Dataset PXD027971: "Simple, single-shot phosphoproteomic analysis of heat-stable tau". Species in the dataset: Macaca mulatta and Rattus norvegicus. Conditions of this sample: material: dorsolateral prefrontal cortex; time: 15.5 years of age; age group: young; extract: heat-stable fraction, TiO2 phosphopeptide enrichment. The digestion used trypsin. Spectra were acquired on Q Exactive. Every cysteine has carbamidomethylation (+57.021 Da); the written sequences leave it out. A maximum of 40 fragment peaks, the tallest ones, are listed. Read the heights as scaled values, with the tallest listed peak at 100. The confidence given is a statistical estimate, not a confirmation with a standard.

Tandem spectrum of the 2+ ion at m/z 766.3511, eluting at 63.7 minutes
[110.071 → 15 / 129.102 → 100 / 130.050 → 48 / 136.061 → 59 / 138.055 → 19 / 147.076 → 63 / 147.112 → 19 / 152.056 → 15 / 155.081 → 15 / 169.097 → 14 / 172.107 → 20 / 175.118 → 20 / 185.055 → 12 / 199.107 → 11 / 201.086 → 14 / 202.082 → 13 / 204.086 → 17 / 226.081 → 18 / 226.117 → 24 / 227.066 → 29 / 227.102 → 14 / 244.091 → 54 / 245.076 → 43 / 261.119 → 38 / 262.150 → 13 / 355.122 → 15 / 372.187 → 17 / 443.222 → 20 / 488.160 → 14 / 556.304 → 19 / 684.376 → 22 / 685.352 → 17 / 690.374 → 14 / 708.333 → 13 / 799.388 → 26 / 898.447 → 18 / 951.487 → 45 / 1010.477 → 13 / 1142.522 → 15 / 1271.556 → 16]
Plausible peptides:
* NKEALQDVEDENQ	very high
Chemical formula: C61H98N18O28
Calculated monoisotopic mass: 1530.6798 Da
Cleavages seen: 9 of 12
Termini: one end was not made by the enzyme
Order not fixed by the main ion series: N1-E3, E9-D10
Annotation:
130.05 y1-NH3
147.08 y1
201.09 internal EA
226.12 b2-NH3
227.07 internal ED-H2O
244.09 y2-NH3
245.08 internal ED
261.12 y2
372.19 b3
443.22 b4
488.16 y4-NH3
556.30 b5
684.38 b6
799.39 b7
898.45 b8
1010.48 b9-NH3
1142.52 b10
1271.56 b11